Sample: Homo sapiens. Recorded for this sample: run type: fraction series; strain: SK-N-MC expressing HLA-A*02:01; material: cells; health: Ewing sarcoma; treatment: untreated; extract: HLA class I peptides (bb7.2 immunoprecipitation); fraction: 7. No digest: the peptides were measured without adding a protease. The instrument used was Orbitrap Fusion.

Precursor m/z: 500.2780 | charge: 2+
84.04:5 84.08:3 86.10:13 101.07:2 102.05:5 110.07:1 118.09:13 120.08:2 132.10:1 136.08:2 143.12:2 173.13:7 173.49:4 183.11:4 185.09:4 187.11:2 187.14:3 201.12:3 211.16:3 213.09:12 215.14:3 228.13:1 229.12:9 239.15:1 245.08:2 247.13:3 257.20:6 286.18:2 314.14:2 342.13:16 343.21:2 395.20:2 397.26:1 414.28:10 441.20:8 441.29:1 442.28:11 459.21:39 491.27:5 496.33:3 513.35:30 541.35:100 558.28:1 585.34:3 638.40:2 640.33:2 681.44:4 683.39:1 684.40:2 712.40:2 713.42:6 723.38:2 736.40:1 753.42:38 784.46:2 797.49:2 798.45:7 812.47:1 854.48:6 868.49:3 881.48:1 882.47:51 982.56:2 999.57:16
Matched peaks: y1 +V = 118.09 | y2 +E = 247.13 | y4 +PD = 459.21 | y5 +V = 558.28 | b3 +RVS = 343.21 | b4 +V = 442.28 | b5 +V = 541.35 | b6 +P = 638.40 | b7 +D = 753.42 | b8 +E = 882.47 | y2-H2O = 229.12 | y4-H2O = 441.20 | b2-NH3 = 239.15 | b7-NH3 = 736.40 | a4 = 414.28 | a5 = 513.35 | a8 = 854.48 | parent-H2O++ = 491.27 | internal-PD-CO = 185.09 | internal-VS = 187.11 | internal-PD = 213.09 | internal-DE = 245.08 | internal-VSV = 286.18 | internal-PDE = 342.13 | E-H2O immonium = 84.04 | E immonium = 102.05
Rank 1: RVSVVPDEV, probability 0.99
PTMs: none | Calculated mass: 998.5397 Da | Matched intensity: 75% | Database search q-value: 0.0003 | Source protein: FAD synthase (FLAD1, Q8NFF5) | Position in protein: 148-156 | Species: Homo sapiens | Measured neutral mass: 998.541 Da | Order taken from the database: R1-S3